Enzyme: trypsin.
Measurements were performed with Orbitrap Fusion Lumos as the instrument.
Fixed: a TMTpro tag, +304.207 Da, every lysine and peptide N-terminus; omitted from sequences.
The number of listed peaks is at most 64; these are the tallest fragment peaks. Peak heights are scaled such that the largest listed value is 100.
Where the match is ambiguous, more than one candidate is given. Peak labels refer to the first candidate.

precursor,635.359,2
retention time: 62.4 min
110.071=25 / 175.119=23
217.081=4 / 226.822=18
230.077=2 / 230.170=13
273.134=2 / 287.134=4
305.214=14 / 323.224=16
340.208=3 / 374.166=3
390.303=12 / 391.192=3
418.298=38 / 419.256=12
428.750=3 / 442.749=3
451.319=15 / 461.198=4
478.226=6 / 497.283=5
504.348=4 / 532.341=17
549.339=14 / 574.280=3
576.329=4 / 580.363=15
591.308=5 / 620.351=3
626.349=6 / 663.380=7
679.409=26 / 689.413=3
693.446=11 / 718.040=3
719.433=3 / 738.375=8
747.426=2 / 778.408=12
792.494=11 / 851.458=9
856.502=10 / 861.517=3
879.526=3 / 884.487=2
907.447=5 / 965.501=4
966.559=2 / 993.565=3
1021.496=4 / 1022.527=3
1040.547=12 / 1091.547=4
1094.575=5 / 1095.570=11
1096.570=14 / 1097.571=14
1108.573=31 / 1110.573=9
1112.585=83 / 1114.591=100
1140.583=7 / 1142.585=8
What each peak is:
175.12,y1 +R
391.19,y3 +SE
478.23,y4 +S
591.31,y5 +L
738.38,y6 +F
851.46,y7 +L
419.26,b1 +N
532.34,b2 +L
679.41,b3 +F
792.49,b4 +L
879.53,b5 +S
966.56,b6 +S
287.13,y2-17
374.17,y3-17
461.20,y4-17
574.28,y5-17
861.52,b5-18
504.35,a2
626.35,precursor-18^2+
305.21,cleaved tag
Top candidate: NLFLSSER [0.99]
Modifications: only the fixed ones
Bonds covered: 7 of 7
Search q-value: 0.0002